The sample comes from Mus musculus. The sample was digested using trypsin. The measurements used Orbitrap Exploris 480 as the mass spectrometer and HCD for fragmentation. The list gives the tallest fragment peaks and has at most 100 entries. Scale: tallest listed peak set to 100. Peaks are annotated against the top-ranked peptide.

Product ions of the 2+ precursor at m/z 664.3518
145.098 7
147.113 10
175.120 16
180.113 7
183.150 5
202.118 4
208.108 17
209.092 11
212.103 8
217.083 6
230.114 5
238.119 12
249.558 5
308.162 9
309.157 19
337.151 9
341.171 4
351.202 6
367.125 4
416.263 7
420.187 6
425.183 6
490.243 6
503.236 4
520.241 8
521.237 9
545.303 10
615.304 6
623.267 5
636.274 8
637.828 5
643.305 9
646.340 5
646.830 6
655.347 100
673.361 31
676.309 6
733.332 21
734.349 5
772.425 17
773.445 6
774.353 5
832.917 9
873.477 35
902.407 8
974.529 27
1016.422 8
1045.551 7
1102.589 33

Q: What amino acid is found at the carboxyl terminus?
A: Residue: arginine (R).

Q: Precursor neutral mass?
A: 1326.689 Da, which is the difference m/z − 1.00728 multiplied by 2.

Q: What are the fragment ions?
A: {"y(1) +R": 175.12, "y(3) +QL": 416.26, "y(4) +E": 545.30, "y(5) +Q": 673.36, "y(6) +V": 772.43, "y(7) +T": 873.48, "y(8) +T": 974.53, "y(9) +A": 1045.55, "y(10) +G": 1102.59, "b(7)": 655.35, "b(2)-H2O": 208.11, "b(2)-NH3": 209.09, "b(4)-NH3": 337.15, "internal-GAT-H2O": 212.10, "internal-GAT": 230.11}

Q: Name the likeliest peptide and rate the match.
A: QPGATTVQEQLR
Certainty: 99%
Also possible: -